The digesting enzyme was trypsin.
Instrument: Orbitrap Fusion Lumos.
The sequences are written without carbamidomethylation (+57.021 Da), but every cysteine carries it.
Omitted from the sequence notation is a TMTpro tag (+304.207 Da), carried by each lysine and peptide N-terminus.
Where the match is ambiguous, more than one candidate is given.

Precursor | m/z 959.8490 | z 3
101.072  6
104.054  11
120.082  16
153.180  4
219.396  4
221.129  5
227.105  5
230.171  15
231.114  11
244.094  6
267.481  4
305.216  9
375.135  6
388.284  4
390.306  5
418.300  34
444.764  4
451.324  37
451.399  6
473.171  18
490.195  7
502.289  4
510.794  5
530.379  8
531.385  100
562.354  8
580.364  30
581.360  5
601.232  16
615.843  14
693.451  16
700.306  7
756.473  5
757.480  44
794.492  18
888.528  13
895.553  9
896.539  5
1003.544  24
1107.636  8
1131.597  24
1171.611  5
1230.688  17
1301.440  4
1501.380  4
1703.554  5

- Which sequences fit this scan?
  LIPEMDQVFTEVEM(ox)TTLEK (prob. 99%)

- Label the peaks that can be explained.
  451.324: y1 +K; 580.364: y2 +E; 693.451: y3 +L; 794.492: y4 +T; 895.553: y5 +T; 1171.611: y7 +EM(ox); 418.300: b1 +L; 531.385: b2 +I; 757.480: b4 +PE; 888.528: b5 +M; 1003.544: b6 +D; 1131.597: b7 +Q; 1230.688: b8 +V; 562.354: y2-H2O; 390.306: a1; 227.105: PE internal; 244.094: DQ internal; 375.135: MDQ internal; 473.171: PEMD internal; 601.232: PEMDQ internal; 101.072: immonium Q; 104.054: immonium M; 120.082: immonium F; 305.216: whole tag